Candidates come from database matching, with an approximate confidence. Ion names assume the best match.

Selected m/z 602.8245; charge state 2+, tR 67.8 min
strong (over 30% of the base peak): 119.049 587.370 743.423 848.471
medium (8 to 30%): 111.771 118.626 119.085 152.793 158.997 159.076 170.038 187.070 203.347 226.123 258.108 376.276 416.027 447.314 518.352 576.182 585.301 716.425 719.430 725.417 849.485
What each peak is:
a2: 159.076
b2: 187.070
b3: 258.108
y7: 719.430
y8: 848.471
Candidates: {"DAAVESVSSVIK": "90%"}
Mods: none | Formula: C51H89N13O20 | Calculated monoisotopic mass: 1203.6347 Da | Mass error: -0.2 ppm | Backbone bonds with an ion: 4 of 11 | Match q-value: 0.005

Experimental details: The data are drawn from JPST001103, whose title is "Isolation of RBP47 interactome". The sample originates from Arabidopsis thaliana. The sample: material: leaf; extract: anti-GFP immunoprecipitate, on-bead tryptic digest. Digest: trypsin. MS/MS acquired on LTQ Orbitrap.